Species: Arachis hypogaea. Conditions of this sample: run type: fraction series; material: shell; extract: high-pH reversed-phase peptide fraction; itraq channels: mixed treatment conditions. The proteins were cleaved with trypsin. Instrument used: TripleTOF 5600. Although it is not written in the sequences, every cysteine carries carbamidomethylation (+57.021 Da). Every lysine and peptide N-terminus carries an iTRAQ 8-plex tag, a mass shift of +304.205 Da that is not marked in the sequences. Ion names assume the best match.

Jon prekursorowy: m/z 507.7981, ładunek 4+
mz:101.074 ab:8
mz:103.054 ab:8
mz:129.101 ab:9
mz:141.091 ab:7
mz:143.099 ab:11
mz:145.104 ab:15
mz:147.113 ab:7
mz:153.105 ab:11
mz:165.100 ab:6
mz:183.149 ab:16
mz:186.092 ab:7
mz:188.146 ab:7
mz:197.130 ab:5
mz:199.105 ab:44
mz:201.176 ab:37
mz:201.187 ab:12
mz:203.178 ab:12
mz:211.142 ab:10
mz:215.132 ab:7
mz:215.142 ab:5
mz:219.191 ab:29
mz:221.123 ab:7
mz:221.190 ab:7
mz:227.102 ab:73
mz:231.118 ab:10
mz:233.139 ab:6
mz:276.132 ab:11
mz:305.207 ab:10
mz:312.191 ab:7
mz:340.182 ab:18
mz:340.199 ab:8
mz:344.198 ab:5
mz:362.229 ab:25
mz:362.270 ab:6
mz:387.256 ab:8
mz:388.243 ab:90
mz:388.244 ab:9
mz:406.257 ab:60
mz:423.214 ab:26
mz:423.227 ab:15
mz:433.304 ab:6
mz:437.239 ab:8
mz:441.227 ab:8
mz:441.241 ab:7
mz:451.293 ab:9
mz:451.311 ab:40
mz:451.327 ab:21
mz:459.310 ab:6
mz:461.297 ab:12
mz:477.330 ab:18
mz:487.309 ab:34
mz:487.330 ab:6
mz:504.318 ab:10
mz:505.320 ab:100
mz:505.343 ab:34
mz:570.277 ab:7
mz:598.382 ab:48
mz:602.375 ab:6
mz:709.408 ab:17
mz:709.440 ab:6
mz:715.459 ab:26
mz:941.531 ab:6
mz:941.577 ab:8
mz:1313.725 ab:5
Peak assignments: {"451.311": "y1", "598.382": "y2", "1313.725": "y8", "406.257": "b1", "505.320": "b2", "602.375": "b3", "715.459": "b4", "433.304": "y1-18", "709.408": "y3-17", "487.309": "b2-18", "477.330": "a2", "340.182": "internal-LPE", "437.239": "internal-PLPE", "441.227": "internal-PELT", "305.207": "cleaved tag"}
Rank 1: TVPLPELTFQFK (very high)
Modifications: only the fixed ones
Molecular formula: C83[13C]14H154N20[15N]2O24
Neutral mass: 2027.163 Da
Residues whose order the peaks leave open: P5-Q10